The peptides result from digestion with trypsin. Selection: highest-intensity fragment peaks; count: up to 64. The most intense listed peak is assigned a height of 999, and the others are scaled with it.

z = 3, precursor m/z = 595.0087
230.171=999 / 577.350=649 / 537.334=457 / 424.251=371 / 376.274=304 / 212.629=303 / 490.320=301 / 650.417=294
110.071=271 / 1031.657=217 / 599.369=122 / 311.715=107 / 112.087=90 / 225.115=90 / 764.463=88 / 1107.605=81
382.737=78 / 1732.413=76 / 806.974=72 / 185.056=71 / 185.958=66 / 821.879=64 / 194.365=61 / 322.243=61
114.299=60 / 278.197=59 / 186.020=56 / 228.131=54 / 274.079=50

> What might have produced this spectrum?
[TMT6plex]-H[Carbamidomethyl]LIGGLDDVSNK[TMT6plex] (confidence 90%)

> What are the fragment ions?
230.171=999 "whole tag" / 577.350=649 "y(3)" / 537.334=457 "b(2)" / 424.251=371 "b(1)" / 376.274=304 "y(1)" / 212.629=303 "b(1)^2" / 490.320=301 "y(2)" / 650.417=294 "b(3)"
110.071=271 "immonium H" / 1031.657=217 "unassigned" / 599.369=122 "unassigned" / 311.715=107 "unassigned" / 112.087=90 "unassigned" / 225.115=90 "unassigned" / 764.463=88 "b(5)" / 1107.605=81 "b(8)"
382.737=78 "b(5)^2" / 1732.413=76 "unassigned" / 806.974=72 "unassigned" / 185.056=71 "unassigned" / 185.958=66 "unassigned" / 821.879=64 "unassigned" / 194.365=61 "unassigned" / 322.243=61 "unassigned"
114.299=60 "unassigned" / 278.197=59 "unassigned" / 186.020=56 "unassigned" / 228.131=54 "unassigned" / 274.079=50 "unassigned"

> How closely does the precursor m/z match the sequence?
The calculated value is m/z 595.0087, and the resulting error is +0.1 ppm.

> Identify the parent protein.
cGMP-dependent protein kinase 1 (PRKG1, Q13976), residues 323 to 334.

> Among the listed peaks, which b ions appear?
b1, b2, b3, b5 and b8.